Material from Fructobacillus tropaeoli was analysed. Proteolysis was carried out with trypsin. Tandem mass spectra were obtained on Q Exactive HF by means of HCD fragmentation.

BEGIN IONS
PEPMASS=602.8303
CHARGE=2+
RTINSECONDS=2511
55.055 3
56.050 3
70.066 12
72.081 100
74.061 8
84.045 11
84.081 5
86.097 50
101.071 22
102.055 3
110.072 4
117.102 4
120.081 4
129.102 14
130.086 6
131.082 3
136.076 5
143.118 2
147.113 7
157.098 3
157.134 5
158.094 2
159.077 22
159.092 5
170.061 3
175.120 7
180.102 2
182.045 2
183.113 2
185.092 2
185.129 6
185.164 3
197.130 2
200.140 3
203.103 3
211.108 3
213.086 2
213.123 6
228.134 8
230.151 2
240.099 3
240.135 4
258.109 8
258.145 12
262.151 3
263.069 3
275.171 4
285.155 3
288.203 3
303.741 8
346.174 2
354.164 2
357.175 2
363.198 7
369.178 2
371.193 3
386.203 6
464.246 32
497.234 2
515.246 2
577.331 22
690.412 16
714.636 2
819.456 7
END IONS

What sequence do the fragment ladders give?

Precursor m/z 602.8303, charge 2+, neutral mass 1203.646 Da.

y ladder, read from the C-terminal end, beginning with water plus a proton (19.018):
y1 175.120: +156.102 = R
y2 262.151: +87.031 = S
y3 363.198: +101.047 = T
y4 464.246: +101.048 = T
y5 577.331: +113.085 = L/I
y6 690.412: +113.081 = L/I
y7 819.456: +129.044 = E
Intact peptide (MH+) less the final y ion: 385.20 = an unassigned stretch

b series, read from the N-terminus, starting from a proton (1.007):
b2 159.077: +158.070 = a gap that may be A + S, or G + T (this step gives no order)
b3 258.145: +99.068 = V
b4 386.203: +128.058 = Q
b5 515.246: +129.043 = E

Partial sequence: {158.070}VQELLTTSR. L is written for L/I.

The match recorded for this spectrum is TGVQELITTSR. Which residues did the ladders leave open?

158.070 = TG (calculated 158.069)
Its calculated mass is 1203.646 Da, and the precursor gives 1203.646.

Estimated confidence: 99%
Interpreted peaks:
72.08	imm V
74.06	a(1)+
84.05	imm E-H2O
86.10	imm L/I
101.07	imm Q
102.06	imm E
129.10	int. GV-CO
131.08	a(2)+
157.10	int. GV
158.09	y(1)-NH3+
159.08	b(2)+
175.12	y(1)+
185.09	int. TT-H2O
200.14	int. VQ-CO
203.10	int. TT
228.13	int. VQ
230.15	a(3)+
240.10	int. QE-H2O
240.14	b(3)-H2O+
258.11	int. QE
258.15	b(3)+
262.15	y(2)+
285.16	int. GVQ
346.17	y(3)-NH3+
357.18	int. VQE
363.20	y(3)+
369.18	b(4)-NH3+
371.19	int. QEL
386.20	b(4)+
464.25	y(4)+
497.23	b(5)-H2O+
515.25	b(5)+
577.33	y(5)+
690.41	y(6)+
819.46	y(7)+